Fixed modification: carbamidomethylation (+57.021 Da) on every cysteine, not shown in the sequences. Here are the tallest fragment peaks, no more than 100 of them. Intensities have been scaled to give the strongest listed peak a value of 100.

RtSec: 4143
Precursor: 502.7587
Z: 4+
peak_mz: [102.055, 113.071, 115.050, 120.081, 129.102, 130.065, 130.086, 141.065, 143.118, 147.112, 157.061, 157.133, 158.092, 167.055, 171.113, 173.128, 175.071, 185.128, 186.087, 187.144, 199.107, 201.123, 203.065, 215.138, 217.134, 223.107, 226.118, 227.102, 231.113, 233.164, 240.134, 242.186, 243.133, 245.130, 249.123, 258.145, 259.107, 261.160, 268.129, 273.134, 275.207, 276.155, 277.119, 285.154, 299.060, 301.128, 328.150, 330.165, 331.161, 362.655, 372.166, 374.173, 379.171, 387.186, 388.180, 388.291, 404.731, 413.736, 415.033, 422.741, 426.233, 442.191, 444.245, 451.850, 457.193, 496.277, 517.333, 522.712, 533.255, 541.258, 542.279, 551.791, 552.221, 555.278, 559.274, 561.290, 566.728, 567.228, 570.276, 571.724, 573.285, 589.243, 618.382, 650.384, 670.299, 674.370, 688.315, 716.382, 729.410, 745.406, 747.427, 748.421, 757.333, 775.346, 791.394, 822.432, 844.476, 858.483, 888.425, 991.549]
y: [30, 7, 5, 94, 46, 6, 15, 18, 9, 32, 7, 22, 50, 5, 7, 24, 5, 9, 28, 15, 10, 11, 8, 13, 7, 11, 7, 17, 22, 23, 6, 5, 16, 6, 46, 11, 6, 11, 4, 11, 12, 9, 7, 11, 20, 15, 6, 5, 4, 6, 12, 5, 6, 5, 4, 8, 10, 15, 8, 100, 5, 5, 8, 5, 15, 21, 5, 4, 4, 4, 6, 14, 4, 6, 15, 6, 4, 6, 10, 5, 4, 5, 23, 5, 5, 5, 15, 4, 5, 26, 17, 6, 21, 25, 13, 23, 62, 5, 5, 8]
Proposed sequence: SDKLDESIEFPETEIKK
Assignment confidence: firm
Modifications: none
Molecular formula: C88H142N20O33
Error: +0.4 ppm
Explained intensity: 61%
Bonds covered: 15 of 16
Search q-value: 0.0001
From protein: RNA helicase (AXG93_1923s1700, A0A176VDJ7)
Protein positions: 116-132
Species: Marchantia polymorpha
Residues the ladder does not order: S1-D2
Fragment ions: imm(E) 102.055; imm(F) 120.081; y1-18 129.102; y1-17 130.086; y1 147.112; internal SI-28 173.128; a2 175.071; internal PE-28 199.107; internal SI 201.123; b2 203.065; internal IE-28 215.138; internal FP-28 217.134; internal PE 227.102; internal KL 242.186; internal IE 243.133; internal FP 245.130; internal EF-28 249.123; internal EF-18 259.107; y2 275.207; internal EF 277.119; internal PET 328.150; internal ESI 330.165; b3 331.161; internal EFP 374.173; b7-18(2+) 379.171; b7(2+) 388.180; y3 388.291; y7-18(2+) 413.736; y7(2+) 422.741; b4-18 426.233; b4 444.245; internal PETE 457.193; y8(2+) 496.277; y4 517.333; b5-18 541.258; y9-18(2+) 551.791; b5 559.274; internal PETEI 570.276; y5 618.382; b6-18 670.299; b6 688.315; y6-18 729.410; y6 747.427; b7-18 757.333; b7 775.346; y7 844.476; b8 888.425; y8 991.549

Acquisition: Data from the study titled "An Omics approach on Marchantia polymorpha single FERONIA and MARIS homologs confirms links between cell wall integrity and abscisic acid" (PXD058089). Material from Marchantia polymorpha was analysed. Sample details: run type: fraction series; material: thallus with rhizoids; pooled conditions: Tak-1, Tak-2, Mpfer-1, Mpmri-1; extract: strong cation exchange fractionation; fraction: SCX fraction 6. Peptides were generated by digestion with trypsin. Run on Q Exactive Plus, fragmented with HCD.